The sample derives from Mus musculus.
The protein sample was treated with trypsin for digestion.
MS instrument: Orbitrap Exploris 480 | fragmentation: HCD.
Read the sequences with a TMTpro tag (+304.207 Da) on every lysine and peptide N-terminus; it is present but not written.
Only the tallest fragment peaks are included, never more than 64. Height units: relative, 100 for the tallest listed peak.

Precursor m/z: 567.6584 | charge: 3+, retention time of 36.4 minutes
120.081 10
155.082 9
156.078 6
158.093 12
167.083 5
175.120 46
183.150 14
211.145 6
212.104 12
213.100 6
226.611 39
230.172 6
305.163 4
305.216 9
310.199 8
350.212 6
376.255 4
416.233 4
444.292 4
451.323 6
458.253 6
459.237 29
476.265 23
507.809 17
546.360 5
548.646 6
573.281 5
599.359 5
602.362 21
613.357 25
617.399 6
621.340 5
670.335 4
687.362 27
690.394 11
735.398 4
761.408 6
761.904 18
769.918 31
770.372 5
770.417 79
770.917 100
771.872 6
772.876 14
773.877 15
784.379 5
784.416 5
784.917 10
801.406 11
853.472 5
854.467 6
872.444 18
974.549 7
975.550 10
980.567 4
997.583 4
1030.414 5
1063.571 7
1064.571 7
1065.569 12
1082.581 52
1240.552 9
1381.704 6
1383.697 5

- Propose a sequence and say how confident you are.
  ASRPIANPNPGFR
Assignment confidence: 0.99

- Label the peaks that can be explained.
  120.081 immonium F; 158.093 y1-NH3; 175.120 y1; 305.163 y2-NH3; 305.216 whole tag; 310.199 b3²⁺; 350.212 b4-NH3²⁺; 376.255 b1; 458.253 y4-H2O; 459.237 y4-NH3; 476.265 y4; 507.809 b7²⁺; 573.281 y5-NH3; 602.362 b3-NH3; 613.357 b9²⁺; 670.335 y6-NH3; 687.362 y6; 690.394 b11²⁺; 784.379 y7-NH3; 801.406 y7; 872.444 y8; 997.583 b7-NH3; 1082.581 y10